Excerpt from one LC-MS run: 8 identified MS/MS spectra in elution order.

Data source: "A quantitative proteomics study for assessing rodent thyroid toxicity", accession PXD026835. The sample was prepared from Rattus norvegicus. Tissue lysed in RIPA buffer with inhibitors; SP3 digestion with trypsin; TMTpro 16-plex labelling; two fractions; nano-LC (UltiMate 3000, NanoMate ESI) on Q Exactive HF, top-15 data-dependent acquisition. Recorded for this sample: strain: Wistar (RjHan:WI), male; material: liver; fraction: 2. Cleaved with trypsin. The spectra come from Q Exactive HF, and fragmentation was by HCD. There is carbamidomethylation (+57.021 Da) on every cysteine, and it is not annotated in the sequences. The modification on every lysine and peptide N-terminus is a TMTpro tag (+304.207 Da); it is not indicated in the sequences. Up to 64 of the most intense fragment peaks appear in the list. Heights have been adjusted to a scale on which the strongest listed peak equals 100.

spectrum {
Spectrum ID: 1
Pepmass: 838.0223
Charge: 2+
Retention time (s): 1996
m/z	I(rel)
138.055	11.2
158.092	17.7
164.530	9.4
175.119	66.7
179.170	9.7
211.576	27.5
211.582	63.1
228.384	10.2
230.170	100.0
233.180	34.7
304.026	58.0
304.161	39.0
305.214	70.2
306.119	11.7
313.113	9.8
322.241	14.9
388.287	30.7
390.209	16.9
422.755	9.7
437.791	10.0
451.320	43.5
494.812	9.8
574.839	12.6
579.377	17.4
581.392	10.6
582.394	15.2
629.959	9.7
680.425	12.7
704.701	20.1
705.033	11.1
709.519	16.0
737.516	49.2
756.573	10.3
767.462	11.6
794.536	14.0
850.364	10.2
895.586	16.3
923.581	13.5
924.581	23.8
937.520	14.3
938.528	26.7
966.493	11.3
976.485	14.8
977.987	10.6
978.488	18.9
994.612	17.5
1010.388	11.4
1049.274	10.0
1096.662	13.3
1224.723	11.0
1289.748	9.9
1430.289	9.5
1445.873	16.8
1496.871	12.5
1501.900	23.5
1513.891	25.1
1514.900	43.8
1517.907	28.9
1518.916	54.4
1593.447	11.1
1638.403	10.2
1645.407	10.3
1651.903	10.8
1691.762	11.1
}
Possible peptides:
1) KGEATQK via the M+1 peak	99%
What each peak is: tag ion (305.214); y1 (451.320); y2 (579.377); y3 (680.425); a1 (709.519); b1 (737.516); b2 (794.536); a3 (895.586); b3 (923.581); b3 M+1 (924.581); y6 (937.520); y6 M+1 (938.528); b4 (994.612)

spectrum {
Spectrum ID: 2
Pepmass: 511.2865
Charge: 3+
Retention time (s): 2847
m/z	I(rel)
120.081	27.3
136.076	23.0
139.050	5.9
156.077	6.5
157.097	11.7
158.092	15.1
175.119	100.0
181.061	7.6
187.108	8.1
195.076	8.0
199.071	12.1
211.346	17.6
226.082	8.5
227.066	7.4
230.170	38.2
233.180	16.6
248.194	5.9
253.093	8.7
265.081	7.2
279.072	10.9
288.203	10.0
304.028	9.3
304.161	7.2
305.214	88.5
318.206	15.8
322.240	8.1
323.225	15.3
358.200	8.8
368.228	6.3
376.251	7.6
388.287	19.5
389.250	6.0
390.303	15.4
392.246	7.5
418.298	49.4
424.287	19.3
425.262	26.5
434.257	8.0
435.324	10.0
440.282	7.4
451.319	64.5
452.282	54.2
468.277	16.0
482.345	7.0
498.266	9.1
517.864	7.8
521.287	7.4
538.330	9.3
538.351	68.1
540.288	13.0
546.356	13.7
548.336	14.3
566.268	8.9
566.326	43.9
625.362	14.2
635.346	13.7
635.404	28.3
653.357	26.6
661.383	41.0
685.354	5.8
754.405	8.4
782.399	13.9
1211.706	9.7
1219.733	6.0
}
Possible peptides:
1) FNSENPSK via the M+1 peak	99%
What each peak is: immonium F (120.081); tag ion (305.214); y3(2+) (318.206); a1 (424.287); y1 (451.319); b1 (452.282); a2 (538.330); y2 (538.351); y7(2+) (540.288); b2 (566.326); a3 (625.362); b3-18 (635.346); y3 (635.404); b3 (653.357); a4 (754.405); b4 (782.399)

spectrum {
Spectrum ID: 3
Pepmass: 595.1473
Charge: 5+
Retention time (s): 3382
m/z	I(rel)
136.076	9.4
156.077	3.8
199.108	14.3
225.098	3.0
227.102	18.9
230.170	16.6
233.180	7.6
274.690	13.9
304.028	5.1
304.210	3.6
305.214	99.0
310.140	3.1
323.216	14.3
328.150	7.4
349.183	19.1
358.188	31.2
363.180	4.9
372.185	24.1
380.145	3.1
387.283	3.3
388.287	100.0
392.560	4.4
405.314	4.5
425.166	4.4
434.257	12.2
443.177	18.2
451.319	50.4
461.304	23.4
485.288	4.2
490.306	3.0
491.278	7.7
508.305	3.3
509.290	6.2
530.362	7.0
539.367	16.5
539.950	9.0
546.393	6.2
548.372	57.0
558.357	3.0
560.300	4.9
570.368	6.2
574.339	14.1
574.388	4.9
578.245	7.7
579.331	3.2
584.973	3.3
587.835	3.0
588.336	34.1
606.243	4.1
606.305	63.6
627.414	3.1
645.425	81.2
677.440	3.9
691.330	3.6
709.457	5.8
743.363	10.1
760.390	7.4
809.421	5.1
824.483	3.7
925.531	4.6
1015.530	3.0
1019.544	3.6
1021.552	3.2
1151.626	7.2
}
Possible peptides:
1) EGN[Deamidated]HKPETDYLKPPK via the M+1 peak	90%
What each peak is: immonium Y (136.076); PE-28 internal (199.108); PE internal (227.102); y2(2+) (274.690); tag ion (305.214); PET-18 internal (310.140); y3(2+) (323.216); PET internal (328.150); b4-18(2+) (363.180); b4(2+) (372.185); TDY internal (380.145); b5(3+) (392.560); b1 (434.257); PETD internal (443.177); y1 (451.319); y7(3+) (490.306); b2 (491.278); y2-18 (530.362); y4(2+) (539.367); b9(3+) (539.950); LK internal (546.393); y2 (548.372); HK internal (570.368); b5-18(2+) (579.331); b5(2+) (588.336); PETDY internal (606.243); b3 (606.305); y3-18 (627.414); y3 (645.425); y6(2+) (677.440); YLK internal (709.457); b4 (743.363); b9(2+) (809.421); DYLK internal (824.483)

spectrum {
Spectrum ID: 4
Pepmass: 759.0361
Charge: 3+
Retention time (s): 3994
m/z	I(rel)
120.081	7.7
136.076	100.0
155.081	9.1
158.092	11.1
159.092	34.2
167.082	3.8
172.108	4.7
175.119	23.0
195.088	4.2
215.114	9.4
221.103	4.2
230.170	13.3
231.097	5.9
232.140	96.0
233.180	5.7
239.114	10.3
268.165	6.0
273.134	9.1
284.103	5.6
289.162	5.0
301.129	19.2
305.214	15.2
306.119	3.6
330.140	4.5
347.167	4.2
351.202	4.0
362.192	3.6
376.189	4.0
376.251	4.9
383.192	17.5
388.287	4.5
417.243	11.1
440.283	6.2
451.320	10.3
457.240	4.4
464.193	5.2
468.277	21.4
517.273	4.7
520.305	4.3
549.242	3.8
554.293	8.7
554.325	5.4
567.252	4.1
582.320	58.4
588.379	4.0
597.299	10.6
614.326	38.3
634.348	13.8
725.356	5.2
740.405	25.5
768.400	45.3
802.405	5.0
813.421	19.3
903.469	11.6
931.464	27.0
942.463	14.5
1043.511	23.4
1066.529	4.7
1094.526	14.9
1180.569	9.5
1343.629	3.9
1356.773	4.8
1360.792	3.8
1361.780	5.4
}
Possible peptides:
1) YNWYYHTEAQPGLDGR via the M+1 peak	99%
What each peak is: immonium Y (136.076); PG internal (155.081); y1-17 (158.092); immonium W (159.092); y1 (175.119); y2-17 (215.114); HT-18 internal (221.103); TE internal (231.097); y2 (232.140); HT internal (239.114); PGL internal (268.165); NW-28 internal (273.134); NW internal (301.129); tag ion (305.214); y3-17 (330.140); y3 (347.167); PGLD internal (383.192); a1 (440.283); NWY internal (464.193); b1 (468.277); y5 (517.273); a2 (554.325); b2 (582.320); y6-17 (597.299); y6 (614.326); y7-17 (725.356); a3 (740.405); b3 (768.400); y8 (813.421); a4 (903.469); b4 (931.464); y9 (942.463); y10 (1043.511); a5 (1066.529); b5 (1094.526); y11 (1180.569); y12 (1343.629)

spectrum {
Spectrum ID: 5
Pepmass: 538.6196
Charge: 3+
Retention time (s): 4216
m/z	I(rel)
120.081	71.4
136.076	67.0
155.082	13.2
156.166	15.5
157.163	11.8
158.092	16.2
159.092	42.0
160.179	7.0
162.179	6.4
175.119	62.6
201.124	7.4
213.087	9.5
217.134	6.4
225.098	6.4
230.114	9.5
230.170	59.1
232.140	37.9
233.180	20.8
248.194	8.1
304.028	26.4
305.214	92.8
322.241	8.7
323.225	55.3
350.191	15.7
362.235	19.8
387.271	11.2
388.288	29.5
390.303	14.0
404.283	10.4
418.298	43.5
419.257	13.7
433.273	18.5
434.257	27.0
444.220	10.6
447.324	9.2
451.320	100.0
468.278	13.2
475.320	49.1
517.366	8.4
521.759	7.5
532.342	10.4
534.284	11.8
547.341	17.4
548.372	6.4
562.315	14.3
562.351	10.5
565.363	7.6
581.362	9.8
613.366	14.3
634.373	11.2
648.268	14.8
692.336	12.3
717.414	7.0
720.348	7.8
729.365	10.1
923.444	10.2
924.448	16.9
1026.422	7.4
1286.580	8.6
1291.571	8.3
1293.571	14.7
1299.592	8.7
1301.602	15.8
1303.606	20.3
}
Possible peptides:
1) ELSTSVTFPDGR via the M+1 peak	90%
What each peak is: immonium F (120.081); y1-17 (158.092); y1 (175.119); y2 (232.140); tag ion (305.214); b1 (434.257); y4 (444.220); b2 (547.341); b3 (634.373); y6 (692.336); b4-18 (717.414)

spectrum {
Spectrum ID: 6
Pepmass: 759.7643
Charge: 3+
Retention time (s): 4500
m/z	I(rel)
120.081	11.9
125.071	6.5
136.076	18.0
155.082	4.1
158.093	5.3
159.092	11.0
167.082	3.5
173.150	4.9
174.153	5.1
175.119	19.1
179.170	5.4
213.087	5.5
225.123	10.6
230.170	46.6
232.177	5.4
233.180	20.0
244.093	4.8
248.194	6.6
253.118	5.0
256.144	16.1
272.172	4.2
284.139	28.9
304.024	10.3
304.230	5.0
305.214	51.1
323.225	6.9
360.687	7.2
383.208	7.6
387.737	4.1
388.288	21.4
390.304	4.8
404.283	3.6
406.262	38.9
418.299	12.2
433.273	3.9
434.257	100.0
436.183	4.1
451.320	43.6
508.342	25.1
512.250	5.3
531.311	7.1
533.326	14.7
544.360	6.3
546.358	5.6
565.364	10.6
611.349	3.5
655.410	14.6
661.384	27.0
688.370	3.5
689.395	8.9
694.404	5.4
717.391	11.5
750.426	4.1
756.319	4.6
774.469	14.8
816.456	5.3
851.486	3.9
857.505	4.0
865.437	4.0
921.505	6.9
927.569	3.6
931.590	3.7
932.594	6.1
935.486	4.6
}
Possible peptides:
1) EPWVEEDKFGK via the M+1 peak	99%
What each peak is: immonium F (120.081); immonium W (159.092); tag ion (305.214); PWV internal (383.208); a1 (406.262); b1 (434.257); y1 (451.320); y2 (508.342); PWVE internal (512.250); b2 (531.311); y4(2+) (544.360); y3 (655.410); a3 (689.395); b3 (717.391); PWVEED internal (756.319); b4 (816.456)

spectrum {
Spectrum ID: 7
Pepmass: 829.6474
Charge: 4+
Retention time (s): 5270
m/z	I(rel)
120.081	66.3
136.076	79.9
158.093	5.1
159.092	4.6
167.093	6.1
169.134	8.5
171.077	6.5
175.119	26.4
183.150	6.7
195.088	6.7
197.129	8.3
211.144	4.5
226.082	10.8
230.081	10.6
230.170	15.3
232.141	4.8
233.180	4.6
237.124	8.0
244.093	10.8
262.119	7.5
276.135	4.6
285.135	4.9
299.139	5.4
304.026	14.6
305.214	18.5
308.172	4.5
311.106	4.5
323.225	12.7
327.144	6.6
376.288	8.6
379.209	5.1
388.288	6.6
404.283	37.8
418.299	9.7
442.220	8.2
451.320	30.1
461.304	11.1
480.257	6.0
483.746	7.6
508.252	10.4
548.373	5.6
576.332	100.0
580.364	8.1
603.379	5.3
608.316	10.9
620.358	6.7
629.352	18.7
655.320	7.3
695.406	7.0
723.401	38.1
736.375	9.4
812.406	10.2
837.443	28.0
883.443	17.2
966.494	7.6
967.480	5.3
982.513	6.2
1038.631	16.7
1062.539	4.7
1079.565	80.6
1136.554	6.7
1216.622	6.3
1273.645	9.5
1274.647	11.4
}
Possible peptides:
1) VGDFNESTYYM[Oxidation]EGNLGHPVFQTQFGR via the M+2 peak	98%
What each peak is: immonium F (120.081); immonium Y (136.076); y1-17 (158.093); GH-28 internal (167.093); PV-28 internal (169.134); y1 (175.119); GH internal (195.088); PV internal (197.129); NE-18 internal (226.082); y2 (232.141); NE internal (244.093); FN internal (262.119); FQ internal (276.135); tag ion (305.214); LGH internal (308.172); YM[Oxidation] internal (311.106); a1 (376.288); y3 (379.209); b1 (404.283); b2 (461.304); b3 (576.332); y5 (608.316); a4 (695.406); b4 (723.401); y6 (736.375); b5 (837.443); y7 (883.443); b6 (966.494); y8 (982.513); y9-17 (1062.539); y9 (1079.565); b8-18 (1136.554); y10 (1216.622); y11 (1273.645); y11 M+1 (1274.647)

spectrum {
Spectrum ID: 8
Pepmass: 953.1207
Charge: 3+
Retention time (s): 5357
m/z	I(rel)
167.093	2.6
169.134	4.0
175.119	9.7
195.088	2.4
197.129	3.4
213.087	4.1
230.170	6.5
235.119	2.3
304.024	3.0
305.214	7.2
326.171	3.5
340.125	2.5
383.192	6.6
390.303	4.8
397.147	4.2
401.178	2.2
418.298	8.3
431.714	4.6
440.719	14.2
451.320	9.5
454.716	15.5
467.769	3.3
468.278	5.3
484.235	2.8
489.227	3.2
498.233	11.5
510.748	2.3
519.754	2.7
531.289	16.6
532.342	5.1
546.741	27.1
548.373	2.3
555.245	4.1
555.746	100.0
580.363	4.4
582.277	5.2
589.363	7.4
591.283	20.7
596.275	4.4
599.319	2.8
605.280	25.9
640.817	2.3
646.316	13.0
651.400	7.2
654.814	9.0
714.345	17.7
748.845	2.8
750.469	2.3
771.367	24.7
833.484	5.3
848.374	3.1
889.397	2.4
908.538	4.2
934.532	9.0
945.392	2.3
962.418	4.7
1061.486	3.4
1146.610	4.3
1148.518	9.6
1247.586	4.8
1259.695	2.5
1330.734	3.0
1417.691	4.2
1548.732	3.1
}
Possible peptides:
1) YMN[Deamidated]GHSDVVMGLVSVNSDDLNER via the M+1 peak	90%
What each peak is: GH-28 internal (167.093); y1 (175.119); GH internal (195.088); tag ion (305.214); HSD internal (340.125); N[Deamidated]GHS internal (397.147); y3-17 (401.178); b5(2+) (454.716); b1 (468.278); b6-18(2+) (489.227); b6(2+) (498.233); y4 (531.289); b7-18(2+) (546.741); b7(2+) (555.746); b8-18(2+) (596.275); b2 (599.319); b8(2+) (605.280); y5 (646.316); b9(2+) (654.814); b3 (714.345); b11(2+) (748.845); b4 (771.367); y7 (848.374); y8-17 (945.392); y8 (962.418); y9 (1061.486); y10 (1148.518); y11 (1247.586); y13 (1417.691); y14 (1548.732)